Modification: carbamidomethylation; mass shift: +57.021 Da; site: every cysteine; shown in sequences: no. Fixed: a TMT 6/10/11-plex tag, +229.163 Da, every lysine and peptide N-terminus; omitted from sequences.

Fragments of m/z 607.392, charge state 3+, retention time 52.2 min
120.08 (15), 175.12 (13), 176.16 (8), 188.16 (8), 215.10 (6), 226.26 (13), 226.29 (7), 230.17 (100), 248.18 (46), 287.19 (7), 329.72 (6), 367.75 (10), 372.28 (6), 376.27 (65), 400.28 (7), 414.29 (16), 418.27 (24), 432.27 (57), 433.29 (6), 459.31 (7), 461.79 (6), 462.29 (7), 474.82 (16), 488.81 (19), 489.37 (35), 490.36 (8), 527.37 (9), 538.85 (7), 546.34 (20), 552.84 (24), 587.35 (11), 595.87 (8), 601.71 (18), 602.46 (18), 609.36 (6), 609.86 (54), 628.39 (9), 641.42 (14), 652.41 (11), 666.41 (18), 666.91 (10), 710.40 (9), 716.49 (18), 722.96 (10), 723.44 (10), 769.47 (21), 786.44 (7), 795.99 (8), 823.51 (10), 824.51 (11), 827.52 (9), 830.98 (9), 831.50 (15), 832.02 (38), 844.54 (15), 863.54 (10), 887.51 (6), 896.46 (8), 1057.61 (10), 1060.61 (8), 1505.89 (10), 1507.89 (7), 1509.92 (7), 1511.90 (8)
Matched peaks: 376.27 = y1 +K | 489.37 = y2 +I | 716.49 = y4 +NL | 844.54 = y5 +Q | 367.75 = b2²⁺ +FK | 863.54 = b3 +E | 432.27 = b3²⁺ | 488.81 = b4²⁺ +I | 552.84 = b5²⁺ +Q | 609.86 = b6²⁺ +N | 666.41 = b7²⁺ +L | 722.96 = b8²⁺ +I | 827.52 = y5-NH3 | 601.71 = parent-NH3³⁺ | 120.08 = immonium F | 230.17 = intact tag
Call: FKEIQNLIK (almost certain)
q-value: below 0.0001
Organism: Homo sapiens
Neutral mass: 1819.154 Da
Residues the ladder does not order: F1-K2

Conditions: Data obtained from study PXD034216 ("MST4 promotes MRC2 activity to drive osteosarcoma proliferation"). Sample organism: Homo sapiens. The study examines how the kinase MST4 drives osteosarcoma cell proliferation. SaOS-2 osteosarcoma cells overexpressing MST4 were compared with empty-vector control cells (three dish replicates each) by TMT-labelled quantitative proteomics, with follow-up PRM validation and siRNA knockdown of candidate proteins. Recorded for this sample: strain: SaOS-2; material: osteosarcoma cells; tmt mix: MST4 overexpression and empty vector control, three replicates each. The proteins underwent trypsin digestion. Precursors were fragmented using HCD; instrument: Orbitrap Fusion.